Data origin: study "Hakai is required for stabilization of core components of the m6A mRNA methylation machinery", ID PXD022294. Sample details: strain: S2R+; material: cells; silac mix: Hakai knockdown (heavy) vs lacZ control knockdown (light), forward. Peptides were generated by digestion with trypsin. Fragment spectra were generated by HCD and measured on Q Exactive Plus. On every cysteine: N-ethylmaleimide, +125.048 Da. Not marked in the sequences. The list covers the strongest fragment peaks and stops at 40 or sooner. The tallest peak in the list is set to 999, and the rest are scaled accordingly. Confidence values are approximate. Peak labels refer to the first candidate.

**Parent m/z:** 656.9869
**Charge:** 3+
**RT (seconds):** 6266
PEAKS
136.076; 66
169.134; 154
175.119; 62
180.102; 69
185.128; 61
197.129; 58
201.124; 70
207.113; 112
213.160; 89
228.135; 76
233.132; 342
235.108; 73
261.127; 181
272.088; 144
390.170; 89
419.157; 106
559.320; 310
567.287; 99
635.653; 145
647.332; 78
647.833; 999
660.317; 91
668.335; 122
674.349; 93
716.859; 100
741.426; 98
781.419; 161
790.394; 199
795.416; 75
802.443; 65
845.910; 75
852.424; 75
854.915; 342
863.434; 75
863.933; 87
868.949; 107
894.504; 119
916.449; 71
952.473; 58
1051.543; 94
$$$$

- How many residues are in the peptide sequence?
  16 amino acid residues.

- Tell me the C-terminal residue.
  Arginine (R).

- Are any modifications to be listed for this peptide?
  Yes. Modification entry: oxidation on M1.

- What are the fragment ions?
  175.119 [y1 +R] | 559.320 [y5] | 674.349 [y6 +D] | 802.443 [y7 +K] | 660.317 [y11 2+] | 716.859 [y12 2+ +L] | 790.394 [y13 2+ +F] | 854.915 [y14 2+ +E] | 261.127 [b2 +M(+15.99)I] | 390.170 [b3 +E] | 845.910 [y14-H2O 2+] | 197.129 [b2-CH4SO] | 233.132 [a2] | 635.653 [prec-CH4SO 3+]

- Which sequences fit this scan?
  M(+15.99)IEFLEEMQKDPVTSR (prob. 99%)

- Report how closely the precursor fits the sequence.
  Theoretical m/z 656.9850; mass error +2.9 ppm.

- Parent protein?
  Regulatory protein zeste (Dmel\CG3548, Q9W140), residues 157 to 172.